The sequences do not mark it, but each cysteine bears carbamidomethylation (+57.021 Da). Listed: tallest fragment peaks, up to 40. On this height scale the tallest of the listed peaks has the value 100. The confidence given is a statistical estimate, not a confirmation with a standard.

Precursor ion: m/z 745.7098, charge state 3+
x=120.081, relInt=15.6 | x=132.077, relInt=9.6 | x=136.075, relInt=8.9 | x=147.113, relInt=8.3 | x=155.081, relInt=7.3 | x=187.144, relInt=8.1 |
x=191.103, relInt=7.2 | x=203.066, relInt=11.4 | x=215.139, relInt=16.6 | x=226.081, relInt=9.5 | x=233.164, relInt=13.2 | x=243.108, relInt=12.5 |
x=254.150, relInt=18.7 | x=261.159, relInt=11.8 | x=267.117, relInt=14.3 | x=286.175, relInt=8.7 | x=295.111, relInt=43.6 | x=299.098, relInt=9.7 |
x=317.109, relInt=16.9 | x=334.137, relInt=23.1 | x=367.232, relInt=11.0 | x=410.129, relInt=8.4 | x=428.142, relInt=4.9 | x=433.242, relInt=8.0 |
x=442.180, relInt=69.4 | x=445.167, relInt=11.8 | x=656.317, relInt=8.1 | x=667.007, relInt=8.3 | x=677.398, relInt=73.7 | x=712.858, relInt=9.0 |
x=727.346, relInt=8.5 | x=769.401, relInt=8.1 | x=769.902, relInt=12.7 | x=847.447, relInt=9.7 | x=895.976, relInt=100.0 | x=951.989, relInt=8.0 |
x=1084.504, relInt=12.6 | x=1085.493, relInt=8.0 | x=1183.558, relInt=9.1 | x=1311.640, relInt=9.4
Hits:
- SDNQPGVLIQVYEGERAMTK - almost certain, 99%
Elemental formula: C95H155N27O33S | Calculated monoisotopic mass: 2234.1001 Da | Error: +3.3 ppm | Bond coverage: 10 of 19
Assigned peaks: 895.976: y16^2+; 254.150: internal PGV; 317.109: b3; 769.902: y13^2+ 13C; 1084.504: y9; 445.167: b4; 203.066: b2; 367.232: internal PGVL; 847.447: y15^2+; 299.098: b3-18; 1311.640: y11; 1183.558: y10; 712.858: y12^2+; 136.075: immonium Y; 147.113: y1; 769.401: y13^2+; 656.317: y11^2+; 428.142: b4-17

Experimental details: The biological material was derived from Homo sapiens. Sample details: material: colorectal tissue, microdissected cells (FFPE); clinical group: cancer. Fragmented using HCD.